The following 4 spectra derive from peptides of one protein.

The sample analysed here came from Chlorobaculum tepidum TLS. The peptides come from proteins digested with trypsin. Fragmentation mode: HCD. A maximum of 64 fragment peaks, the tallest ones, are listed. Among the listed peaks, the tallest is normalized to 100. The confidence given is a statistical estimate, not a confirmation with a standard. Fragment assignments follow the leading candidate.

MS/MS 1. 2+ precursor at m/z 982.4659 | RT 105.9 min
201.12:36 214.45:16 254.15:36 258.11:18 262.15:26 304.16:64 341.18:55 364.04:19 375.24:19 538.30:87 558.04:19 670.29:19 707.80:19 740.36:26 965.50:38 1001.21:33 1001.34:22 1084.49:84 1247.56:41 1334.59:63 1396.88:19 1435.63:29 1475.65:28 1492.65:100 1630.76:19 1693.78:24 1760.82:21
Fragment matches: [(201.12, "internal LS"), (254.15, "b3-H2O"), (258.11, "internal QE"), (262.15, "y2"), (341.18, "b4-H2O"), (375.24, "y3"), (538.30, "y4"), (740.36, "y6"), (1084.49, "y9"), (1247.56, "y10"), (1334.59, "y11"), (1435.63, "y12"), (1492.65, "y13")]
Peptide call: GTLSLGTSYSQESDYISR [confident]

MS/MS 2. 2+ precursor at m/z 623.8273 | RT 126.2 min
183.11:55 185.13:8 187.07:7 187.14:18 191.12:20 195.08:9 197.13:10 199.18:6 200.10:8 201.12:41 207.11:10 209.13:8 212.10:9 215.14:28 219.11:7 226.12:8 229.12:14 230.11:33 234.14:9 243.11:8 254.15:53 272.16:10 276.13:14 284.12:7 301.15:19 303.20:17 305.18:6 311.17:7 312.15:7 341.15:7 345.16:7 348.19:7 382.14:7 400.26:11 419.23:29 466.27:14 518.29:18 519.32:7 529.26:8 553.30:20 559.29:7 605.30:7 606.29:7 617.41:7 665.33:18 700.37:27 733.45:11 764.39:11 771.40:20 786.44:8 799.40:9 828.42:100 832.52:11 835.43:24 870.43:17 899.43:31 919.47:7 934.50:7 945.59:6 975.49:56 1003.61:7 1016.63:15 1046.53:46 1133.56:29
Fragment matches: [(183.11, "b2-H2O"), (191.12, "internal AF-CO"), (201.12, "b2"), (219.11, "internal AF"), (254.15, "b3-H2O"), (272.16, "b3"), (276.13, "internal AFG"), (303.20, "y3"), (419.23, "b4"), (466.27, "y4"), (553.30, "y5"), (700.37, "y6"), (771.40, "y7"), (828.42, "y8"), (975.49, "y9"), (1046.53, "y10"), (1133.56, "y11")]
Peptide call: LSAFGAFSYGVK [confident]

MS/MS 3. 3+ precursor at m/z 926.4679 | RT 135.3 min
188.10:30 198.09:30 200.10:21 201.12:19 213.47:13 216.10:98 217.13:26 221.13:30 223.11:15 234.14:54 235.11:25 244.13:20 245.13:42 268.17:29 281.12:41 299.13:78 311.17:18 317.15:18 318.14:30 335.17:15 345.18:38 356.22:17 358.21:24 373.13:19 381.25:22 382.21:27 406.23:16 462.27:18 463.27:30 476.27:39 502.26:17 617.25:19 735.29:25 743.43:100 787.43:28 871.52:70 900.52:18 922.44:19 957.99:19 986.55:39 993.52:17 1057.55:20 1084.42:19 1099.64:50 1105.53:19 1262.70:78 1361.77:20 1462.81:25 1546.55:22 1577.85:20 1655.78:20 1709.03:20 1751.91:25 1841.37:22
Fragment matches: [(188.10, "a2"), (198.09, "b2-H2O"), (200.10, "internal GAA"), (201.12, "internal SL"), (216.10, "b2"), (234.14, "y2"), (235.11, "internal FS"), (244.13, "internal DK"), (268.17, "internal PAV"), (299.13, "b3-H2O"), (317.15, "b3"), (345.18, "y3-H2O"), (381.25, "internal PAVI"), (476.27, "y4"), (743.43, "y7"), (871.52, "y8"), (957.99, "y17²⁺"), (986.55, "y9"), (1057.55, "y20²⁺"), (1099.64, "y10"), (1262.70, "y11"), (1361.77, "y12"), (1462.81, "y13"), (1577.85, "y14"), (1751.91, "y16")]
Peptide call: NTTFSLGAAYSSDTVYLDKPAVIESK [confident]

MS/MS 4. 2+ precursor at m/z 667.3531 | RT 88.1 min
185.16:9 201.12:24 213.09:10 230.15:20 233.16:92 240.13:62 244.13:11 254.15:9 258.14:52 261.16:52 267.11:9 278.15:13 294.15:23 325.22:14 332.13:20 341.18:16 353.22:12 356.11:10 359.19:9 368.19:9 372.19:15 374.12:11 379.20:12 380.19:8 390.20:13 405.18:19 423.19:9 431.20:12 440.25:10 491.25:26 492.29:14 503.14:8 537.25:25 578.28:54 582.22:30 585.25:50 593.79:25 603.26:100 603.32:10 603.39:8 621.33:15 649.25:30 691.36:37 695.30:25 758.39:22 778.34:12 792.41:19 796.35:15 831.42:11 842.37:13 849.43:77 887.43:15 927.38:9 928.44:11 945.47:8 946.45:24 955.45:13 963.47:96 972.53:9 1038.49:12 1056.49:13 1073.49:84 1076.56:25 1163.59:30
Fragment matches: [(201.12, "internal LS"), (230.15, "a3"), (240.13, "b3-H2O"), (244.13, "y2-NH3"), (258.14, "b3"), (261.16, "y2"), (353.22, "b4-H2O"), (359.19, "internal GTLS"), (372.19, "y3-H2O"), (390.20, "y3"), (491.25, "y4"), (578.28, "y5"), (691.36, "y6"), (792.41, "y7"), (831.42, "y8-H2O"), (849.43, "y8"), (945.47, "y9-H2O"), (946.45, "y9-NH3"), (963.47, "y9"), (1076.56, "y10"), (1163.59, "y11")]
Peptide call: GLSLNGTLSTENK [confident]

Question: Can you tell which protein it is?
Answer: DUF3570 domain-containing protein (CT1073, Q8KDH7).

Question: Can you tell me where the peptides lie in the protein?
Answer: GTLSLGTSYSQESDYISR (137-154), GLSLNGTLSTENK (155-167), NTTFSLGAAYSSDTVYLDKPAVIESK (168-193), LSAFGAFSYGVK (339-350).

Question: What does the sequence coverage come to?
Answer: Covered residues: 69/400 (17%).